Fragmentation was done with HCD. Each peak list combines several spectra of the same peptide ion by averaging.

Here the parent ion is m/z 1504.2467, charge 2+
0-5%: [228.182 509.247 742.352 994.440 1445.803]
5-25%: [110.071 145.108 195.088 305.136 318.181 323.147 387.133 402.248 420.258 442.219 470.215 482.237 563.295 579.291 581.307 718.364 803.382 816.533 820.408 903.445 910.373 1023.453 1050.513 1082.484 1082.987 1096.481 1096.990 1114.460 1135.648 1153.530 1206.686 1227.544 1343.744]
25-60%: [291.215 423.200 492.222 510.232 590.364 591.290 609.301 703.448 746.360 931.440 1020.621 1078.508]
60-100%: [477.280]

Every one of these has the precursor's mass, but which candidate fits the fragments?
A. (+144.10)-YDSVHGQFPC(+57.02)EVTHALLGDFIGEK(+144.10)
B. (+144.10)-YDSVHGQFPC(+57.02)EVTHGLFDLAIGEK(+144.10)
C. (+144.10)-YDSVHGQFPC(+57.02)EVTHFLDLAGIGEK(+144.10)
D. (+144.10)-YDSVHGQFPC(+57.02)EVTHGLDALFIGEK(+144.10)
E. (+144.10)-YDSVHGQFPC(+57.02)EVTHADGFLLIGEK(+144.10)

Option E. Counting the matched b and y ions gives 14 for A, 13 for B, 13 for C, 13 for D and 19 for E.

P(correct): 0.99
Fragment matches:
110.071	imm(H)
145.108	whole tag
195.088	HG internal
291.215	y1
318.181	GFL internal
323.147	HGQ internal
387.133	PC(+57.02)E internal
402.248	y2-H2O
420.258	y2
423.200	b2
470.215	HGQF internal
477.280	y3
482.237	a3
492.222	b3-H2O
510.232	b3
581.307	a4
590.364	y4
591.290	b4-H2O
609.301	b4
703.448	y5
718.364	a5
746.360	b5
803.382	b6
816.533	y6
903.445	a7
931.440	b7
994.440	b16++
1020.621	y8
1050.513	a8
1078.508	b8
1096.481	b18++
1096.990	b18++ iso1
1135.648	y9
1206.686	y10
1343.744	y11